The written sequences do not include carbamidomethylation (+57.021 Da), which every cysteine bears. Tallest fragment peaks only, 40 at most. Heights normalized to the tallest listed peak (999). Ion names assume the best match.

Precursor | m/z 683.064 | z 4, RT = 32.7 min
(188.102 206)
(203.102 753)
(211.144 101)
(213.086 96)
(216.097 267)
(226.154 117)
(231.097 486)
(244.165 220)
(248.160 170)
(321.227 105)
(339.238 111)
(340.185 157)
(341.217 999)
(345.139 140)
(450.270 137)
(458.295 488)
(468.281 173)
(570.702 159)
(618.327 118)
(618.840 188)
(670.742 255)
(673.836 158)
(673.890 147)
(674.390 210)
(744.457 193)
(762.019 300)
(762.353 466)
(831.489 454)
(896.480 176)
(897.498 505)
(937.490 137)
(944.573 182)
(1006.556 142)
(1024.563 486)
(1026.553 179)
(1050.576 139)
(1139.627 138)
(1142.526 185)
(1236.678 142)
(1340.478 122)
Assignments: 203.102: a2, 458.295: y4, 231.097: b2, 762.353: y22^3+ M+1, 831.489: y8, 762.019: y22^3+, 744.457: y7, 1142.526: y22^2+, 944.573: y9, 248.160: y2, 345.139: b3, 213.086: b2-H2O
Shortlist:
1. TENTPDDSCAHGANDAELSSAKPITK - strong, 90%
PTMs: only the fixed ones
Chemical formula: C110H177N33O46S
Bonds covered: 8 of 25
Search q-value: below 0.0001
Species: Sparus aurata
Precursor neutral mass: 2728.227 Da
Residues whose order the peaks leave open: T1-E2, P5-E17, S20-K22, P23-I24, T25-K26
Likely interfering peptide: KPLEPTASSLPPK, 2+, precursor 682.89. Ions: 226.154: b2, 244.165: y2, 339.238: b3, 341.217: y3, 468.281: b4, 897.498: y9, 1024.563: b10, 1139.627: y11, 1236.678: y12

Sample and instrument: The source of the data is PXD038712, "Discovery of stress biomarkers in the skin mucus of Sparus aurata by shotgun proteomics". The sample analysed here came from Sparus aurata. Experimental condition: material: skin mucus; treatment: hypoxia. Protease for the digest: trypsin. Spectra were acquired on Q Exactive.